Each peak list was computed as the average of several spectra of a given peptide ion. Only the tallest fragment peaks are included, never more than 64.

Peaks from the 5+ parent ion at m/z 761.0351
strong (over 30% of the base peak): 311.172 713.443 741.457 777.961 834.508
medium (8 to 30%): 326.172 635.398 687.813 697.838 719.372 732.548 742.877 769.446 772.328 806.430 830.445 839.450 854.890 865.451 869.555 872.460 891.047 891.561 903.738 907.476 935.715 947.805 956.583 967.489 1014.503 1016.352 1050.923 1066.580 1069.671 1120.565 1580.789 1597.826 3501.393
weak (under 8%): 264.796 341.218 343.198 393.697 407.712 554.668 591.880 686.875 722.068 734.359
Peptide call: ELTLQPFNHWAFIPVNLILEGVSLLSKPVSLGLR
Est. probability: 90%
Modifications: none | Protein match: ATP synthase subunit a (atpB, P0AB98) | Location: 177-210
Annotation: {"741.457": "y7", "869.555": "y8", "956.583": "y9", "1069.671": "y10", "591.880": "y11++", "635.398": "y12++", "713.443": "y14++", "777.961": "y15++", "834.508": "y16++", "891.047": "y17++", "742.877": "b12++", "1597.826": "b13", "769.446": "y15-NH3++", "326.172": "b3-H2O", "734.359": "b12-NH3++", "1580.789": "b13-NH3", "311.172": "internal PVN", "341.218": "internal NLI", "343.198": "internal TLQ", "891.561": "y17++ iso1"}

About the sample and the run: Taxonomy: Escherichia coli. Fragmentation mode: HCD.